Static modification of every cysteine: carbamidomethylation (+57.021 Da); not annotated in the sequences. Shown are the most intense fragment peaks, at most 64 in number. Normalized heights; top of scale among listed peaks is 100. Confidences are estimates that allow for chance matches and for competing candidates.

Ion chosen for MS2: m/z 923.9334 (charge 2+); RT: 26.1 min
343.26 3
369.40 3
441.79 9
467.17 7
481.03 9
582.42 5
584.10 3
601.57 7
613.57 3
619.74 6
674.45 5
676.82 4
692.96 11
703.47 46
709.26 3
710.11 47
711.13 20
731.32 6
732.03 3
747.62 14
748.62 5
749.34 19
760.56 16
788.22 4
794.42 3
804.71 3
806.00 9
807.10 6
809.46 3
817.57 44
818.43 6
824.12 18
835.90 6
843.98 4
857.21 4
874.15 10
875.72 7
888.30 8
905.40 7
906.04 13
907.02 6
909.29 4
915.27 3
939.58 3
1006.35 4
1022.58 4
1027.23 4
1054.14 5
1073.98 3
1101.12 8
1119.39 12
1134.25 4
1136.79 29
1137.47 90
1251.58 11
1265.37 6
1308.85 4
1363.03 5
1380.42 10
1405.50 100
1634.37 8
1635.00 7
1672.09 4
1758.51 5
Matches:
* VLNDPGNPDTIEDYER [very high, 99%]
Modified residues: none
Calculated monoisotopic mass: 1845.8381 Da
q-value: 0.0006
From protein: Putative dehydrogenase (C8U37_11045, A0A2T5IJY0)
Location: 290-305
Taxon: Trichococcus patagoniensis
Neutral mass: 1845.852 Da
Ions assigned:
1405.50: y12
1137.47: y9
710.11: b7
703.47: y12^2
817.57: y14^2
824.12: y6
760.56: y13^2
1119.39: b11-NH3 or y9-H2O
692.96: b7-NH3 or y5-H2O
1251.58: y10
874.15: y15^2
1380.42: b13
441.79: b4
1634.37: y14
905.40: b9-NH3
467.17: y3
1265.37: b12
1006.35: b10-NH3

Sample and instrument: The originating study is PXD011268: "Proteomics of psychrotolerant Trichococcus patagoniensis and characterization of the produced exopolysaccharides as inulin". The sample was obtained from Trichococcus patagoniensis. Experimental condition: strain: DSM 18806T; material: cells; treatment: growth at 0 °C; extract: French press lysate, in-gel tryptic digest; fraction: gel slice c. Proteolytic enzyme: trypsin. Run on LTQ Orbitrap, fragmented with CID. Fragment masses are of low resolution, good to about 0.5 m/z.